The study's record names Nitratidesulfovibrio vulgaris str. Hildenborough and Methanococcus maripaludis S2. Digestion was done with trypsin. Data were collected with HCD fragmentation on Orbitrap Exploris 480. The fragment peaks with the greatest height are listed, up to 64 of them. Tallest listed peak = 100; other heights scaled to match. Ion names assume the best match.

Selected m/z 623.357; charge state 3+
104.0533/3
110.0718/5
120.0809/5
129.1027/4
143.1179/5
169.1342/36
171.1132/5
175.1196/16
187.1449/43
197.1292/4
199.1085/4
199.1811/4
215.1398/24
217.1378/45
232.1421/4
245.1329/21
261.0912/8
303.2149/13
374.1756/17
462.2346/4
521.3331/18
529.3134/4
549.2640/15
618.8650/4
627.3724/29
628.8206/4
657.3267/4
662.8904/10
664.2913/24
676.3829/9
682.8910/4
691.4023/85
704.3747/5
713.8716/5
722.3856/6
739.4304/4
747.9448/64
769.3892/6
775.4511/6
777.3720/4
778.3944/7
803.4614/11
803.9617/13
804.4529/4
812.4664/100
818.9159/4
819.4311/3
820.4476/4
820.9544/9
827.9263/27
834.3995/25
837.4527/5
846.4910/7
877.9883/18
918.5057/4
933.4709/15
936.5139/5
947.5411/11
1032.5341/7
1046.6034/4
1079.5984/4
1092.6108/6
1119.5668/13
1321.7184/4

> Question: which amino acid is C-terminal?
That is arginine (R).

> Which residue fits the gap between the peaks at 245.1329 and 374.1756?
The gap is 129.0427, which matches glutamate (E), residue mass 129.0426.

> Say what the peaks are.
y1 +R 175.12, y2 +K 303.21, y8++ 521.33, y10++ +PD 627.37, y11++ +A 662.89, y12++ +G 691.40, y13++ +L 747.94, y14++ +E 812.47, y15++ +M 877.99, b2 +LM 245.13, b3 +E 374.18, y10-NH3++ 618.87, y12-NH3++ 682.89, y13-NH3++ 739.43, y14-H2O++ 803.46, a2 217.14, internal LG-CO 143.12, internal LG 171.11, internal ME 261.09, imm(M) 104.05, y14-H2O++ M+1 803.96

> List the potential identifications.
LMELGAPDIIIRNEKR - 99%
Another precursor seems to contribute: TLVELGHSVVGIDSTEGR (3+), giving b2 215.14, y2 232.14, y4 462.23, y5 549.26, y6 664.29, y7 777.37, y8 834.40, b8 837.45, y9 933.47, b9 936.51, y10 1032.53, b11 1092.61, y11 1119.57